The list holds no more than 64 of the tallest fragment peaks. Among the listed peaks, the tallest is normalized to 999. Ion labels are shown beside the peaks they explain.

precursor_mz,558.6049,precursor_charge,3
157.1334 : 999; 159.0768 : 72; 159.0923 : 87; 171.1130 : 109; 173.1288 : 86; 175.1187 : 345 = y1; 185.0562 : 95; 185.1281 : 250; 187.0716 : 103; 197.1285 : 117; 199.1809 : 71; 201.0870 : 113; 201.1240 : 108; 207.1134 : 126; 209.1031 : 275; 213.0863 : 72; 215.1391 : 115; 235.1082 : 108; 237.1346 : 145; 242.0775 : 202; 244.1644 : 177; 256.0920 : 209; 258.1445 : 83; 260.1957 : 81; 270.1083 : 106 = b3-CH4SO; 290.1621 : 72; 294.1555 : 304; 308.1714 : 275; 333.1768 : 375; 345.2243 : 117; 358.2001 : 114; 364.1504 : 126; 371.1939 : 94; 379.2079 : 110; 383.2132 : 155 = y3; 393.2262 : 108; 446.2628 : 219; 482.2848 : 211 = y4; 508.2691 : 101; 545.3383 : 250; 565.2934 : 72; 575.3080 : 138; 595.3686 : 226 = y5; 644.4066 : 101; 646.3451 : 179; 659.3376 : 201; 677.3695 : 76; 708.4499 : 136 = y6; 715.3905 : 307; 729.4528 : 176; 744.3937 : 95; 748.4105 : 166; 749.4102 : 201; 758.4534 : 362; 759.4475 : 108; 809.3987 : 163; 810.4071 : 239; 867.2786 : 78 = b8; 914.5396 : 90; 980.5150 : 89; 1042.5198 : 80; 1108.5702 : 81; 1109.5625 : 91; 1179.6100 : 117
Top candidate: M[Oxidation]GEM[Oxidation]GDVDVLLVHAR, highly likely
Modified residues: oxidation on M1 and oxidation on M4; Elemental formula: C69H116N20O24S2; Calculated mass: 1672.7913 Da; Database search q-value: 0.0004; Species: Cupriavidus metallidurans; Precursor neutral mass: 1672.793 Da

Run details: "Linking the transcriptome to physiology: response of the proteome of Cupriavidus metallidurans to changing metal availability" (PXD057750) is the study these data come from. The sample analysed here came from Cupriavidus metallidurans CH34. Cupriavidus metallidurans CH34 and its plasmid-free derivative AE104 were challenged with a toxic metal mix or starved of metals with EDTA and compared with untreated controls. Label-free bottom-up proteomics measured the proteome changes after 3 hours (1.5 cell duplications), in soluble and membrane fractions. Experimental condition: medium: Tris-buffered mineral salt medium with sodium gluconate. The digest was prepared with trypsin. Instrument: Orbitrap Exploris 480 (fragmentation by HCD).